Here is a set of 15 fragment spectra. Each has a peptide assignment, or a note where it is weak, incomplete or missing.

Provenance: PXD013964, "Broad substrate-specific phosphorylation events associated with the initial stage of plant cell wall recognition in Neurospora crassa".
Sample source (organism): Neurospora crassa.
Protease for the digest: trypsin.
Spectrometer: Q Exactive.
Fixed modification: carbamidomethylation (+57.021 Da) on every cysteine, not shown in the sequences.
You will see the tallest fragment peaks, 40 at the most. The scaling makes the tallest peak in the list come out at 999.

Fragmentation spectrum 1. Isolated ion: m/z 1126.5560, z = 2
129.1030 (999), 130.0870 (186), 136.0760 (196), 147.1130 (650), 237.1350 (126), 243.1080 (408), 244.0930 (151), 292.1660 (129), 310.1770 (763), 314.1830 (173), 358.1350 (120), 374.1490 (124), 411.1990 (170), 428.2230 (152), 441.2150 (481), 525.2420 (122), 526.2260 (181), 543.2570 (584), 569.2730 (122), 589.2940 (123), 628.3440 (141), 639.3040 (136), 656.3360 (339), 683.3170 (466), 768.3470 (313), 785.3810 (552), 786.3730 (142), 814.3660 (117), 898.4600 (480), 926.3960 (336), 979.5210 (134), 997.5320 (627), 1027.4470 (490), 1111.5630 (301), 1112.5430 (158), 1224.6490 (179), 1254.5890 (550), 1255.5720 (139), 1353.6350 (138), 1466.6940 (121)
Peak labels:
y1-H2O: 129.10
y1-NH3: 130.09
immonium Y: 136.08
y1: 147.11
internal QN: 243.11
internal NE: 244.09
y2-H2O: 292.17
y2: 310.18
b3: 314.18
internal QND: 358.14
internal NQM: 374.15
b4-NH3: 411.20
b4: 428.22
y3: 441.22
b5-H2O: 525.24
b5-NH3: 526.23
b5: 543.26
y4: 569.27
a6: 628.34
b6-NH3: 639.30
b6: 656.34
y5: 683.32
b7-NH3: 768.35
b7: 785.38
b8: 898.46
y7: 926.40
b9-H2O: 979.52
b9: 997.53
y8: 1027.45
b10: 1111.56
b11: 1224.65
y10: 1254.59
y11: 1353.64
Peptide candidates:
- KGQNDLELVNITNENQMYK at M+1	high, 99%

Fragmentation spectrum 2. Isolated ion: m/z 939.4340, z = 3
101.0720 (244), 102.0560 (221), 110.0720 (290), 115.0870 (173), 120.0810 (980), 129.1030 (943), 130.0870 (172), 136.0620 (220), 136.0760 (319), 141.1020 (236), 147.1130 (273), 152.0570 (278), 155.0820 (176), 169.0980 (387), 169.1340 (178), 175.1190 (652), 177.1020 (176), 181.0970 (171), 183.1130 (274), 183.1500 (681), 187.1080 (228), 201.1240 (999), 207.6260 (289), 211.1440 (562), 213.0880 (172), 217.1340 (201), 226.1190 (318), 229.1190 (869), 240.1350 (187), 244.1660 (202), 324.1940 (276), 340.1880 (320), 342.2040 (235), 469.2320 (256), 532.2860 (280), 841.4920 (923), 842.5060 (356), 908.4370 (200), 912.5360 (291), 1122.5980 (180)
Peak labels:
immonium E: 102.06
y1: 175.12
y5: 532.29
y8: 841.49
y9: 912.54
Peptide candidates:
- RLSDAS[Phospho]SSAS[Phospho]ALPLEEEAPLVTAANR at M+1	very low, 10%
- RLSDASS[Phospho]SAS[Phospho]ALPLEEEAPLVTAANR at M+1	very low, 5%
- RLSDASSS[Phospho]AS[Phospho]ALPLEEEAPLVTAANR at M+1	very low, 5%
- RLS[Phospho]DASSSAS[Phospho]ALPLEEEAPLVTAANR at M+1	very low, 5%

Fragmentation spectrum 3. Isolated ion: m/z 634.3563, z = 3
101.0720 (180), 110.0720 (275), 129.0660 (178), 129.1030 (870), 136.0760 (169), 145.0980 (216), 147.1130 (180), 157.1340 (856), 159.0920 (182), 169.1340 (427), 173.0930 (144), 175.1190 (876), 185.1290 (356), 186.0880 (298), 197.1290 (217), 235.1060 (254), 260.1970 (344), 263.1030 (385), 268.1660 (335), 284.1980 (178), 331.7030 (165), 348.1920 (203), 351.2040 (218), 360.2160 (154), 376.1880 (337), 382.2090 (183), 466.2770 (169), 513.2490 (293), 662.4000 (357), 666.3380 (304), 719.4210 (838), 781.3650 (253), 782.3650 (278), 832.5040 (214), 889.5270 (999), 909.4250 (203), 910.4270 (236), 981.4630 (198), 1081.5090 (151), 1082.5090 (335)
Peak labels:
immonium Y: 136.08
y1: 175.12
internal PVA: 268.17
y5 2+: 331.70
y6 2+: 360.22
internal PVAN: 382.21
y3: 466.28
b4-H2O: 513.25
y5: 662.40
y6: 719.42
y7: 832.50
y8: 889.53
Peptide candidates:
- ECKIPVANVGIGPVYKR at M+1	fairly high, 90%

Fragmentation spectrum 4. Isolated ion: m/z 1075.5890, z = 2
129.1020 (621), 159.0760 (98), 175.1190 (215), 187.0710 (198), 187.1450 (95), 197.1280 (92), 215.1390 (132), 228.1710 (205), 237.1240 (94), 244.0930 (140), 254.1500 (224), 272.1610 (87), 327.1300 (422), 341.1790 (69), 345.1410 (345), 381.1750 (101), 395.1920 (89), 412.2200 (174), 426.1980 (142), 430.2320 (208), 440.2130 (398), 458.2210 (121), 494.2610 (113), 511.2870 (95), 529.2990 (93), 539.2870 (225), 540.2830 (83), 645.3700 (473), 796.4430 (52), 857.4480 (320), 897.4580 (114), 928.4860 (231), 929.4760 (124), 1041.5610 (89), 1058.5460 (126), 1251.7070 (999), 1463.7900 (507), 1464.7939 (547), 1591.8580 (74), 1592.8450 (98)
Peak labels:
a2: 159.08
y1: 175.12
b2: 187.07
internal TI-CO: 187.15
internal TI-H2O: 197.13
internal TI: 215.14
internal VK: 228.17
b3: 244.09
internal GTI-H2O: 254.15
internal GTI: 272.16
b4-H2O: 327.13
b4: 345.14
a5: 430.23
b5-H2O: 440.21
b5: 458.22
b6-H2O: 539.29
y5: 645.37
y14 2+: 796.44
y7: 857.45
b9: 897.46
y8: 928.49
y9: 1041.56
y11: 1251.71
y13: 1463.79
y13 M+1: 1464.79
Peptide candidates:
- GEGTIVKPDPLLAPDQTLQR at M+2	high, 99%

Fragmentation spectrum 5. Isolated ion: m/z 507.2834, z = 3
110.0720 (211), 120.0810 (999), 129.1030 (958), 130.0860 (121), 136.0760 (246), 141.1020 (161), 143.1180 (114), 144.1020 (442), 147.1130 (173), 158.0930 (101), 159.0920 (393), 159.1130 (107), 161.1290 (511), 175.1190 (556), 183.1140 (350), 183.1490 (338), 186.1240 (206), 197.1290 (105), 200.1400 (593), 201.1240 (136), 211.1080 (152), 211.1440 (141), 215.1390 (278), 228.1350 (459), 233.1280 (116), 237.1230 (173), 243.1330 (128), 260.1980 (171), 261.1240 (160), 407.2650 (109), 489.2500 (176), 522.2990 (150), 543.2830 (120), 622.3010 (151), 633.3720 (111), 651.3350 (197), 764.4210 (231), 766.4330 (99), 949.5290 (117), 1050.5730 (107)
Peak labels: no ion series assigned
Peptide candidates: no peptide assigned

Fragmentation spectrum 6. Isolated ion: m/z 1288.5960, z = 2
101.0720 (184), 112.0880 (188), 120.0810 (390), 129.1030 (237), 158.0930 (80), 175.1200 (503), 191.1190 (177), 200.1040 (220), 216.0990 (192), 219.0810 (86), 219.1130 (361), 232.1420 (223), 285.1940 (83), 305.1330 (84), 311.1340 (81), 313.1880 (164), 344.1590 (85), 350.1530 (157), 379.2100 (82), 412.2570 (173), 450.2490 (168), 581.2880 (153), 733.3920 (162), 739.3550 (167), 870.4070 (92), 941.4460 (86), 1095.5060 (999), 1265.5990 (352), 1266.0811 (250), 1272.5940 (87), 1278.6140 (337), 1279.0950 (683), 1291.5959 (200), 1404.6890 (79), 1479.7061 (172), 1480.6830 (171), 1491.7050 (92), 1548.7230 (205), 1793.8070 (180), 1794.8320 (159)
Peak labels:
immonium Q: 101.07
immonium R-NH3: 112.09
immonium F: 120.08
y1-NH3: 158.09
y1: 175.12
a2: 191.12
internal QA: 200.10
internal SQ: 216.10
internal MS: 219.08
b2: 219.11
y2: 232.14
internal SQQ: 344.16
b3: 350.15
y3: 379.21
y4: 450.25
y5: 581.29
y7: 739.36
y8: 870.41
y9: 941.45
y11: 1095.51
precursor-H2O 2+: 1278.61
precursor-NH3 2+: 1279.10
y13-NH3: 1291.60
y14-NH3: 1404.69
b15: 1479.71
y15-NH3: 1491.71
y16-NH3: 1548.72
y19-NH3: 1793.81
Peptide candidates:
- FAMSQQAGGMGSLGRPGAMGTMAFGR at M+2	medium, 80%

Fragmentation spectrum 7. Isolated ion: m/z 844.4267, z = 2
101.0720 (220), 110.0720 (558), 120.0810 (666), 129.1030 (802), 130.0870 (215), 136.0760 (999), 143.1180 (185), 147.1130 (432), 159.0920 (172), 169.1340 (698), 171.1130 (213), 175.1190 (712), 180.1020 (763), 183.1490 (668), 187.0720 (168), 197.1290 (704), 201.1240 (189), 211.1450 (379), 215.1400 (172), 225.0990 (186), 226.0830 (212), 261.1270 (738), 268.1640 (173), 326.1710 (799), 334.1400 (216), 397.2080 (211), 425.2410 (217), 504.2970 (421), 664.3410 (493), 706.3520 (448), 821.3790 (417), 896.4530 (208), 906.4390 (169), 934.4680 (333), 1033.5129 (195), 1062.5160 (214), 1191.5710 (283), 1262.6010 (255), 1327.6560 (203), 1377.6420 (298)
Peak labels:
immonium Q: 101.07
a2: 169.13
y1: 175.12
b2: 197.13
internal PLD: 326.17
internal PLDA: 397.21
b4: 425.24
y4: 504.30
y6: 706.35
y7: 821.38
y8: 934.47
y9: 1062.52
y10: 1191.57
y11: 1262.60
y12: 1377.64
Peptide candidates:
- VPLDAEQLDSDVVMR at M+1	high, 99%

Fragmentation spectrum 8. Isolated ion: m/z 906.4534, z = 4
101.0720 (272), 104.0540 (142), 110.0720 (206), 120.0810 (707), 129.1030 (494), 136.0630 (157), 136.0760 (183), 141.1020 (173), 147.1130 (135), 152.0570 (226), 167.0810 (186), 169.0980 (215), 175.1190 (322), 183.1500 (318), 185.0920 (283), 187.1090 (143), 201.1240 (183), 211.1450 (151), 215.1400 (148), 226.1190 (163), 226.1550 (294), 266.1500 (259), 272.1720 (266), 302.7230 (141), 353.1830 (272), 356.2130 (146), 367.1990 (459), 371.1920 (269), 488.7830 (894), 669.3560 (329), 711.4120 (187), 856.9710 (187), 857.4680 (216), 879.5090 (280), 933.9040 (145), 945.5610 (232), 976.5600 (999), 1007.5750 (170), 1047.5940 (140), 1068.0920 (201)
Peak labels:
immonium Q: 101.07
immonium H: 110.07
immonium F: 120.08
immonium Y: 136.08
y1: 175.12
internal APP: 266.15
y6 2+: 356.21
y9 2+: 488.78
y6: 711.41
y8: 879.51
b16 2+: 933.90
y9: 976.56
y10: 1047.59
Peptide candidates:
- ESGHFAPRYS[Phospho]PTQQAEPIPSVTLAPPAPIQPTR at M+2	very low, 25%
- ESGHFAPRY[Phospho]SPTQQAEPIPSVTLAPPAPIQPTR at M+2	very low, 20%
- ES[Phospho]GHFAPRYSPTQQAEPIPSVTLAPPAPIQPTR at M+2	very low, 10%

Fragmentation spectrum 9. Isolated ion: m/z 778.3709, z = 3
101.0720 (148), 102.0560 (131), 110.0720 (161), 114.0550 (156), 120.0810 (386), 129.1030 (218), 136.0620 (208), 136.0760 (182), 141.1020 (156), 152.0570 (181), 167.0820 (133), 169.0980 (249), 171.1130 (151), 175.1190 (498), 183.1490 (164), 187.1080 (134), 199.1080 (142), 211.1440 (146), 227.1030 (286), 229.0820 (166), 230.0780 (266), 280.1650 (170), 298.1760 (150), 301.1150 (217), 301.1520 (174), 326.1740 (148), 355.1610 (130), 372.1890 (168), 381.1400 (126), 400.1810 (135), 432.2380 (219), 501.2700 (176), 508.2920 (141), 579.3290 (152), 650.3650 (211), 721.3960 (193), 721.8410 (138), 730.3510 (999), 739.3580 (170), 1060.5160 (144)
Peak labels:
immonium F: 120.08
y1: 175.12
b3: 230.08
internal PLS-H2O: 280.17
internal PLS: 298.18
internal AAAS: 301.15
a5: 372.19
b5: 400.18
y4: 508.29
y5: 579.33
y6: 650.37
y7: 721.40
y23-H3PO4 2+: 1060.52
Peptide candidates:
- GGDVAPLSVATSTSSGS[Phospho]GAAASVFR at M+1	very low, 30%
- GGDVAPLSVATSTSS[Phospho]GSGAAASVFR at M+1	very low, 20%
- GGDVAPLSVATSTS[Phospho]SGSGAAASVFR at M+1	very low, 15%
- GGDVAPLSVATS[Phospho]TSSGSGAAASVFR at M+1	very low, 5%

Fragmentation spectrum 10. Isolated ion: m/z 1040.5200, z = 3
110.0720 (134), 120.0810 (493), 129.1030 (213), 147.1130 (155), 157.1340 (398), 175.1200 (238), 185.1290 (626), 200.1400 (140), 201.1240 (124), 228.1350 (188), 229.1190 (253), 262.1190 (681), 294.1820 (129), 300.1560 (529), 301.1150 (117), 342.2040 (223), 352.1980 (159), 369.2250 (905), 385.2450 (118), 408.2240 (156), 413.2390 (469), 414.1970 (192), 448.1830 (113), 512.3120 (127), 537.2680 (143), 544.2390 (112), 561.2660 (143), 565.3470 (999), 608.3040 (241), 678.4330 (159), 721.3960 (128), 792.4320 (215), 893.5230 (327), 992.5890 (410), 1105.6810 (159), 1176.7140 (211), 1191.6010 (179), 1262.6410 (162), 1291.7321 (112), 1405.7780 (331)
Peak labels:
immonium H: 110.07
immonium F: 120.08
y1-H2O: 129.10
y1: 147.11
a2: 157.13
b2: 185.13
y2: 294.18
internal ALD: 300.16
internal AGGD: 301.12
internal LDL: 342.20
y6-H2O 2+: 352.20
a4: 385.25
y3: 408.22
b4: 413.24
y4: 537.27
y5: 608.30
y6: 721.40
y7: 792.43
y12: 1191.60
y13: 1262.64
Peptide candidates:
- IALDLVNFDYEHANQIAGGDAVALAENFK at M+1	low, 60%
- IALDLVNFDYEHAN[Deamidated]QIAGGDAVALAENFK	very low, 15%
- IALDLVN[Deamidated]FDYEHANQIAGGDAVALAENFK	very low, 10%

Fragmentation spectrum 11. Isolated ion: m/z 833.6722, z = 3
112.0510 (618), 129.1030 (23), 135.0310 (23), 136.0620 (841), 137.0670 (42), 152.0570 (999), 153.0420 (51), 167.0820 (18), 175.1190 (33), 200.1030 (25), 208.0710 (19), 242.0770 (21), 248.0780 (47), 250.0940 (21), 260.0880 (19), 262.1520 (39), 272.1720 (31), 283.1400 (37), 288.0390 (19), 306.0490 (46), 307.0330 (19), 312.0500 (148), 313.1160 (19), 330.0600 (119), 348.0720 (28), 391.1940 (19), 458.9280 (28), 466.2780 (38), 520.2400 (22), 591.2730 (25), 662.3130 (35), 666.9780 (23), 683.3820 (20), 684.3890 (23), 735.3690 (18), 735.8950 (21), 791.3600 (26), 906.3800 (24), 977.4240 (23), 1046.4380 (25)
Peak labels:
y1: 175.12
b3-H2O: 242.08
b3: 260.09
y2: 262.15
b4-H2O: 313.12
y3: 391.19
y4: 520.24
y5: 591.27
y6: 662.31
y7: 791.36
y8: 906.38
y9: 977.42
y10-H3PO4: 1046.44
Peptide candidates:
- DGSAQAGASQPANAQS[Phospho]ADEAAEESR at M+1	medium, 65%
- DGSAQAGAS[Phospho]QPANAQSADEAAEESR at M+1	very low, 10%
- DGSAQAGASQPAN[Deamidated]AQS[Phospho]ADEAAEESR	very low, 5%

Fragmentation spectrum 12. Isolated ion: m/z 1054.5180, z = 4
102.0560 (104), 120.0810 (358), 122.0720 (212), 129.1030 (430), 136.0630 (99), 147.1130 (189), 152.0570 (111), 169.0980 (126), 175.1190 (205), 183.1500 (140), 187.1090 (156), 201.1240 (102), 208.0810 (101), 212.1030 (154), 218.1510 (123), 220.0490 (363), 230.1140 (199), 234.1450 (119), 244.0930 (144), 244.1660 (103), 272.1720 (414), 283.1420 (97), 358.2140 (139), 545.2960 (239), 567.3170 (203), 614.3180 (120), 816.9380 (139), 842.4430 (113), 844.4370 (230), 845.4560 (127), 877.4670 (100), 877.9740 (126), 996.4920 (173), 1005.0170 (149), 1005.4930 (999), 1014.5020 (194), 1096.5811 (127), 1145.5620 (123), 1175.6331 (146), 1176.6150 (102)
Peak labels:
immonium E: 102.06
y1-H2O: 129.10
y1: 147.11
y2: 234.15
y5: 545.30
y6-H3PO4: 614.32
b8: 842.44
y22-H3PO4 2+: 1145.56
Peptide candidates:
- KLEAATNNLTLNEAQTLPPSPHETGVVAS[Phospho]PINIS[Phospho]PVDSK at M+2	very low, 20%
- KLEAATNNLTLNEAQTLPPS[Phospho]PHETGVVASPINIS[Phospho]PVDSK at M+2	very low, 20%

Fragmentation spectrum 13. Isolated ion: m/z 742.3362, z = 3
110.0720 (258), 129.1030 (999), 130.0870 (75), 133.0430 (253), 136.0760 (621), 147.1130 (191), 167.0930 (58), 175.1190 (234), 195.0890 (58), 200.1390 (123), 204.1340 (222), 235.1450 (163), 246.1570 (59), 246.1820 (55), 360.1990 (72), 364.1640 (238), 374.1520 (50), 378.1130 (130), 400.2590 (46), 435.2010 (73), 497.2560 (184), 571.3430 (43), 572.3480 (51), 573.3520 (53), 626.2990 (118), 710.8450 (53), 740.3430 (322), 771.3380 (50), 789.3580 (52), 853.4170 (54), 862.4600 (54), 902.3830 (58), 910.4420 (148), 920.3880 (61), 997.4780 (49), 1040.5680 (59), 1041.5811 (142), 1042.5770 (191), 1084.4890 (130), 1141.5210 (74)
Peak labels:
immonium H: 110.07
immonium Y: 136.08
internal HG-CO: 167.09
y1: 175.12
internal HG: 195.09
a2: 235.15
y2: 246.16
y3: 360.20
y4: 497.26
y5: 626.30
y6: 740.34
b8-H2O: 771.34
b8: 789.36
y7: 853.42
b9-H2O: 902.38
y8: 910.44
b9: 920.39
y9: 997.48
y11: 1141.52
Peptide candidates:
- YVTHGSGSMYGSSGINEHNAR at M+1	high, 99%

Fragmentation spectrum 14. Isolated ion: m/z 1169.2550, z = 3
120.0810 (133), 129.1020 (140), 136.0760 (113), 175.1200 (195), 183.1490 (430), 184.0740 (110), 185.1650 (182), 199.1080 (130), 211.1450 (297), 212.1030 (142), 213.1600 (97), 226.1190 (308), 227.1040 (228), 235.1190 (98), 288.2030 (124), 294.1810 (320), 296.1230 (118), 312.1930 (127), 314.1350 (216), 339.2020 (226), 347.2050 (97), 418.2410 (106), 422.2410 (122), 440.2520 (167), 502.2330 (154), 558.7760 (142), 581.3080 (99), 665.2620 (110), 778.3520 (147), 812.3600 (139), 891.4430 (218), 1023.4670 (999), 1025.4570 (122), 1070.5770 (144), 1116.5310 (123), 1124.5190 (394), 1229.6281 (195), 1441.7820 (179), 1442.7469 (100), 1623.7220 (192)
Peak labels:
immonium Y: 136.08
y1: 175.12
a2: 185.17
b2: 213.16
internal PIT-H2O: 294.18
internal PES-H2O: 296.12
internal PIT: 312.19
internal PES: 314.14
internal LPQ: 339.20
y3: 347.21
y4: 418.24
internal PITQ: 440.25
y5: 581.31
internal PHWEDI: 778.35
y7: 812.36
y9: 1023.47
y10: 1124.52
b12: 1441.78
y14: 1623.72
Peptide candidates:
- VLPQIPHWEDILPITQPESWTPNACYAATR at M+2	fairly high, 85%

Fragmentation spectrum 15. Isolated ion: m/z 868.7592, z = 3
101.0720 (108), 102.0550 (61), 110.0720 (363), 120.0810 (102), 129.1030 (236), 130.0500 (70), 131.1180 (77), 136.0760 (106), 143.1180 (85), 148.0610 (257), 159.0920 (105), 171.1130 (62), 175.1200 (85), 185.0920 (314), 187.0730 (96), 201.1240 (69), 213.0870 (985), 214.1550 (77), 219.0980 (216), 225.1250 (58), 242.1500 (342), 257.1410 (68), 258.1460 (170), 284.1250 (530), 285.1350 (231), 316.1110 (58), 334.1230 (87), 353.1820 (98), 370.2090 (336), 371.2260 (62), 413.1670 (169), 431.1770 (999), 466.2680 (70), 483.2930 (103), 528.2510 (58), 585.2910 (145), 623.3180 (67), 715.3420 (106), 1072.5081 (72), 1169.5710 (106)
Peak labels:
immonium Q: 101.07
immonium E: 102.06
y1-H2O: 130.05
immonium Y: 136.08
internal GI-CO: 143.12
y1: 148.06
immonium W: 159.09
internal GI: 171.11
internal PD-CO: 185.09
internal EG: 187.07
internal PD: 213.09
a2: 214.16
y2: 219.10
b2-NH3: 225.13
b2: 242.15
internal SGI: 258.15
internal PDA: 284.13
y3-H2O: 316.11
y3: 334.12
b3-NH3: 353.18
b3: 370.21
y4-H2O: 413.17
y4: 431.18
b4-NH3: 466.27
b4: 483.29
Peptide candidates:
- IQQILANWDKYQEEGVSGIPDAE at M+1	medium, 80%
- IQQILAN[Deamidated]WDKYQEEGVSGIPDAE	very low, 5%